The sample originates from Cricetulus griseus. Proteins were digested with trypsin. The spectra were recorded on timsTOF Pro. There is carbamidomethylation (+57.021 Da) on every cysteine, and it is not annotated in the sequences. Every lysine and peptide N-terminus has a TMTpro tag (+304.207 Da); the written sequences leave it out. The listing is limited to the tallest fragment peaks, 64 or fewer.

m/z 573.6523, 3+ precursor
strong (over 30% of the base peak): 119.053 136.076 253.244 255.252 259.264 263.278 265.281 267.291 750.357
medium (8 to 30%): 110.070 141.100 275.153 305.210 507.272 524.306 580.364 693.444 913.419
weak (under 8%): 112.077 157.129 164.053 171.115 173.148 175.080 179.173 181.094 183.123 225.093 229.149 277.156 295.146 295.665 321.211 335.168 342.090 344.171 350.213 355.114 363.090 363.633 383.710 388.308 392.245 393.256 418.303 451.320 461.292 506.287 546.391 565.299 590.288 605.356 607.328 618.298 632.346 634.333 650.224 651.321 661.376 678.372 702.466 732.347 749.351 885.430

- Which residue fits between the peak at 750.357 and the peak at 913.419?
  Gap of 163.062 observed, consistent with residue mass 163.063 for tyrosine (Y).

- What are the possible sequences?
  {"SDQDYILKE": 0.99}

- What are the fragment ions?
  Imm-Y (136.076), b(1) (392.245), b(2) (507.272), y(2) (580.364), b(3)-NH3 (618.298), y(3) (693.444), b(4)-H2O (732.347), b(4) (750.357), a(5) (885.430), b(5) (913.419)

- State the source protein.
  Proliferation-associated protein 2G4 (Pa2g4, G3HRK0), residues 94 to 102.